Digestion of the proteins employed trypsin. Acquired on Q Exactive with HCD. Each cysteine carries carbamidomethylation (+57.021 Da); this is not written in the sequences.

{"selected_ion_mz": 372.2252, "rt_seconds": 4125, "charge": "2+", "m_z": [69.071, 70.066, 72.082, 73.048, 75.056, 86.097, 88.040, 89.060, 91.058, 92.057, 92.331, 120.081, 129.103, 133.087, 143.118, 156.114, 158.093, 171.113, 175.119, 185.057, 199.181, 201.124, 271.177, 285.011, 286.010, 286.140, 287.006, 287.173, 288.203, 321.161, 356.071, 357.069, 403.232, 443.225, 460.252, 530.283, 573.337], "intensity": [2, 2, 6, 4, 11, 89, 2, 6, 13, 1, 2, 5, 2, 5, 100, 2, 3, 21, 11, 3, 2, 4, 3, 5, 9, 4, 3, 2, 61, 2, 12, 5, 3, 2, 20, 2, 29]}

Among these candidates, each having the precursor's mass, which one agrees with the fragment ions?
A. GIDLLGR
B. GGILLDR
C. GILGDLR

Candidate C: GILGDLR.

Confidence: 0.99
Fragment annotation: 175.119: y1, 288.203: y2, 403.232: y3, 460.252: y4, 573.337: y5, 287.173: y5²⁺, 171.113: b2, 158.093: y1-NH3, 271.177: y2-NH3, 443.225: y4-NH3, 143.118: a2, 286.140: internal-LGD, 86.097: immonium L/I, 88.040: immonium D